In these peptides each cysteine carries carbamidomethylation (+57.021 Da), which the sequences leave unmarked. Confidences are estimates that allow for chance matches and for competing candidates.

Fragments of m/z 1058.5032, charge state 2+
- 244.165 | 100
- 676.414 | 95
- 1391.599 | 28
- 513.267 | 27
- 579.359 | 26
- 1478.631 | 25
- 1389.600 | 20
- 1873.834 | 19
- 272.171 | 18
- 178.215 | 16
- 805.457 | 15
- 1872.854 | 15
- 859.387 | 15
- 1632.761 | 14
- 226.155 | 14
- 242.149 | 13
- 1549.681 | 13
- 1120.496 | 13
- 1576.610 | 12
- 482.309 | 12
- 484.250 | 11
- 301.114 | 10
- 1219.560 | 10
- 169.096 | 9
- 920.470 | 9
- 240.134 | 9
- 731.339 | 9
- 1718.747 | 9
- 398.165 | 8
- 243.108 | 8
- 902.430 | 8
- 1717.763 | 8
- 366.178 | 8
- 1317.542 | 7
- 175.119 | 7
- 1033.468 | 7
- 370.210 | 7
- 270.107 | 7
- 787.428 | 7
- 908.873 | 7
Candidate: LQQNPGKFDELDMSPGDPK - 0.90
Calculated monoisotopic mass: 2114.9943 Da
Matched intensity: 32%
Cleavages seen: 6 of 18
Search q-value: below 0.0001
Protein match: TBC1 domain family member 10A (TBC1D10A, Q9BXI6)
Protein positions: 131-149
Species: Homo sapiens
Fragment matches:
y2 244.165
y5 513.267
y7 731.339
y15 1632.761
b2 242.149
b3 370.210
b4 484.250
b17 1872.854
y2-H2O 226.155
internal PGD 270.107

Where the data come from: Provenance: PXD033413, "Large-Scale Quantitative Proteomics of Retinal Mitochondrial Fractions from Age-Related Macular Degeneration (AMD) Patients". The analysed material came from Homo sapiens. Recorded for this sample: material: retinal pigment epithelium, organelle-enriched fraction; clinical group: early AMD (Minnesota Grading System stage 2). The peptides come from proteins digested with trypsin. These spectra were measured on Orbitrap Fusion Lumos.